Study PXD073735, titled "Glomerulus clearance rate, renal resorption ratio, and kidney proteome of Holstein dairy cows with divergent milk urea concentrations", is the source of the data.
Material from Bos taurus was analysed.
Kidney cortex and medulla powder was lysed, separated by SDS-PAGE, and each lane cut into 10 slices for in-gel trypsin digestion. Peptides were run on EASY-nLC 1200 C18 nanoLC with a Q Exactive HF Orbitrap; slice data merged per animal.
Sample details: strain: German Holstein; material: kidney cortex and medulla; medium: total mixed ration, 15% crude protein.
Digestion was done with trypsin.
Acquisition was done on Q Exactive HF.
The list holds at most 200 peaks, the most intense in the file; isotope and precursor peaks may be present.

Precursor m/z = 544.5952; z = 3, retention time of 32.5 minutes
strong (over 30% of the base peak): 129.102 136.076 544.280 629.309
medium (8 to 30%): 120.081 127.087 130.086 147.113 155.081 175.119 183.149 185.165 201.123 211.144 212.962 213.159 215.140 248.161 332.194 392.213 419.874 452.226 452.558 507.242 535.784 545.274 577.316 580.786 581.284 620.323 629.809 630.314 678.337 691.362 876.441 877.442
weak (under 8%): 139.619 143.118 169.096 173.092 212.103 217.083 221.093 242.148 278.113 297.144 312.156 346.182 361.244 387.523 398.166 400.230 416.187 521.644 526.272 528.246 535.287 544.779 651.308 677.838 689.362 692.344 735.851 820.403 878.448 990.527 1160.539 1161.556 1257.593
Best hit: YGGPPPGWEGPHPQR, 99%
Monoisotopic mass: 1630.7641 Da; Precursor mass error: -0.2 ppm; Backbone bonds with an ion: 8 of 14; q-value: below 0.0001; Residues the ladder does not order: Y1-G2, P6-W8, G10-H12, P13-Q14
Annotation:
imm Y	136.076
y1	175.119
int GGP	212.103
b2	221.093
b3	278.113
y6++	346.182
y3	400.230
y12+++	452.226
y12+++ 13C	452.558
y10++	580.786
y10++ 13C	581.284
y11++	629.309
y11++ 13C	629.809
y11++ 13C2	630.314
y12++	677.838
y6	691.362
y7	820.403
y10	1160.539
y11	1257.593